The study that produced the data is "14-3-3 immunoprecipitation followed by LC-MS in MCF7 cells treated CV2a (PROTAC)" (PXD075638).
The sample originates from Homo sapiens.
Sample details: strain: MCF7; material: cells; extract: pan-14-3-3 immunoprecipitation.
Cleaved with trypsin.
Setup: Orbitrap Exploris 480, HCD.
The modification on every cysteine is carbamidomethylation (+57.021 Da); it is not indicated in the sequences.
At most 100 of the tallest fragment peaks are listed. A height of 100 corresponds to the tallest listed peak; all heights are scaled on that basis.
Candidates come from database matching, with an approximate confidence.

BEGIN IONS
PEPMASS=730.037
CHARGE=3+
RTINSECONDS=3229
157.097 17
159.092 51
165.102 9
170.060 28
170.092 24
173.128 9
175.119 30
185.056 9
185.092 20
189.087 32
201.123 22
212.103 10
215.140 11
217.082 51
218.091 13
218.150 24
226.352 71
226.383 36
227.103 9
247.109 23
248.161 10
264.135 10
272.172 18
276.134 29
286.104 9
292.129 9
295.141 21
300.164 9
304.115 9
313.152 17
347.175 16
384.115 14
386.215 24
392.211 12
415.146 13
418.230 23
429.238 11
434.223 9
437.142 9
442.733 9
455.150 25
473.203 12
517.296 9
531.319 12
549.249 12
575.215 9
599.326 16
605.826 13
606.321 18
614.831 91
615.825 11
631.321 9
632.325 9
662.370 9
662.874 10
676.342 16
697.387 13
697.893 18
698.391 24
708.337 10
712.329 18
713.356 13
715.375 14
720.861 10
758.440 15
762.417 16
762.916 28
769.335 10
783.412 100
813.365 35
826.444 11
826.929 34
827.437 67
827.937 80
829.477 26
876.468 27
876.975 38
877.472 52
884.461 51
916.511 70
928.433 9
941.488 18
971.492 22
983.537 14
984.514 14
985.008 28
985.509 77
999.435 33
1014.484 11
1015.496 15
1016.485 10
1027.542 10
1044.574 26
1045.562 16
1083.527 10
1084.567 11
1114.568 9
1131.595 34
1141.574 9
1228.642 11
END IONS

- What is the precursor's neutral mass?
  M = (m/z − 1.00728) × 3 = 2187.089 Da.

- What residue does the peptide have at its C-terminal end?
  R, arginine.

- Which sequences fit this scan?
  FQAPISAPEYTVTPSPQQAR
Confidence: confident, 99%

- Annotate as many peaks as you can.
  m/z 175.119: y1+
m/z 599.326: y5+
m/z 300.164: y5++
m/z 783.412: y7+
m/z 392.211: y7++
m/z 884.461: y8+
m/z 442.733: y8++
m/z 983.537: y9+
m/z 1084.567: y10+
m/z 276.134: b2+
m/z 347.175: b3+
m/z 715.375: b7+
m/z 941.488: b9+
m/z 434.223: y8-NH3++

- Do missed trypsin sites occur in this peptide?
  Zero.

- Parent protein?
  Mitochondrial fission factor (MFF, Q9GZY8), residues 188 to 207.

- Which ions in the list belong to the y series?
  y1, y5, y7, y8, y9 and y10.

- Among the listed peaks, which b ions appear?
  b2, b3, b7 and b9.